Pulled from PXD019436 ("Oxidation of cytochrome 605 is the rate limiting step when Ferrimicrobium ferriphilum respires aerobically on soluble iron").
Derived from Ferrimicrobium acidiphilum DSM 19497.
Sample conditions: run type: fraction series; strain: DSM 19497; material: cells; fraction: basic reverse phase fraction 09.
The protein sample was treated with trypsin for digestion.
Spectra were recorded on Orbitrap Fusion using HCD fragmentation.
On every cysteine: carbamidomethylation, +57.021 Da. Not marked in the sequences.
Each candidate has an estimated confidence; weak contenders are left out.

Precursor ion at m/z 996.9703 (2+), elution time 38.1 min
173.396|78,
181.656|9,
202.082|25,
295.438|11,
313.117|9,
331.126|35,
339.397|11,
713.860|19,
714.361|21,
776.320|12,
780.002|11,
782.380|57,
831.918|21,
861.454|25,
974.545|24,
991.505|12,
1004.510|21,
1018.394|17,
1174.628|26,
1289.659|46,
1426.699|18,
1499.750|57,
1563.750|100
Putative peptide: NSEVPSM(+15.99)DLSEIQSWVR - 0.90
Precursor error: +0.1 ppm; Intensity explained: 49%; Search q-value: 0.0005; Organism: Ferrimicrobium acidiphilum; Residues whose order the peaks leave open: N1-S2, P5-L9, S10-R17
Peaks accounted for:
173.396|78 <?>,
181.656|9 <?>,
202.082|25 <b2>,
295.438|11 <?>,
313.117|9 <b3-H2O>,
331.126|35 <b3>,
339.397|11 <?>,
713.860|19 <?>,
714.361|21 <?>,
776.320|12 <?>,
780.002|11 <?>,
782.380|57 <y13^2>,
831.918|21 <y14^2>,
861.454|25 <?>,
974.545|24 <?>,
991.505|12 <?>,
1004.510|21 <y8>,
1018.394|17 <?>,
1174.628|26 <?>,
1289.659|46 <?>,
1426.699|18 <?>,
1499.750|57 <y13-CH4SO>,
1563.750|100 <y13>